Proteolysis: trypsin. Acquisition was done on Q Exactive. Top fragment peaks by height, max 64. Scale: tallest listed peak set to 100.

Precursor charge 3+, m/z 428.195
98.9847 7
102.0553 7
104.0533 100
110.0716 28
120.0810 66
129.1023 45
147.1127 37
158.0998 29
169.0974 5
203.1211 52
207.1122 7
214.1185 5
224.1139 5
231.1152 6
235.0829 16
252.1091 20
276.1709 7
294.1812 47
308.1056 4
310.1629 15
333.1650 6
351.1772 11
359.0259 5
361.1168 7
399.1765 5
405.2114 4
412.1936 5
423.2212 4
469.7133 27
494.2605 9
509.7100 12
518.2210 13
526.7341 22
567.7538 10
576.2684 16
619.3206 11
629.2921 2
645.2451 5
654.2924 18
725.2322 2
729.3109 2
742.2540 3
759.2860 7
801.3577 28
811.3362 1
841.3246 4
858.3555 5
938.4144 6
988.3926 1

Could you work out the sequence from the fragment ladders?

Precursor (3+) at m/z 428.195: neutral mass 1281.563 Da.

y series (read from the C-terminus; start 19.018, water plus a proton):
y1 147.1127: +128.0949 = K
y2 294.1812: +147.0685 = F
y3 423.2212: +129.0400 = E
y4 494.2605: +71.0393 = A
y5 654.2924: +160.0319 = C(+57.02)
y6 801.3577: +147.0653 = F
y7 938.4144: +137.0567 = H
Mass difference, last y ion to MH+: 344.16 = an unassigned stretch

b ladder, starting at 1.007 for a proton, read from the N-terminus:
b2 231.1152: +230.1079 = a mass that would fit E + T, or M + V
b? 629.2921: +398.1769 = an unassigned stretch

b 231.1152 plus y 938.4144 differs from the neutral mass plus two protons by 114.05 = N

Sequence with mass gaps: (230.1079 Da)NHFC[Carbamidomethyl]AEFK.

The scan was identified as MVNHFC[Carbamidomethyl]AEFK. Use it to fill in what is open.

230.1079 Da is MV, whose residues add up to 230.109.
Whole peptide: calculated 1281.563 Da, measured 1281.563.

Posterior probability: 99%
Annotated peaks:
ion	m/z
Imm-E	102.06
Imm-M	104.05
Imm-H	110.07
Imm-F	120.08
y(1)-H2O	129.10
y(1)	147.11
a(2)	203.12
internal VN	214.12
internal NH-CO	224.11
b(2)	231.12
internal NH	252.11
y(2)-H2O	276.17
y(2)	294.18
internal FC[Carbamidomethyl]	308.11
internal VNH	351.18
internal C[Carbamidomethyl]AE	361.12
internal NHF	399.18
y(3)-H2O	405.21
y(3)	423.22
y(7)^2	469.71
y(4)	494.26
y(8)-NH3^2	518.22
y(8)^2	526.73
y(9)-NH3^2	567.75
y(9)^2	576.27
b(5)	629.29
y(5)	654.29
y(6)	801.36
y(7)	938.41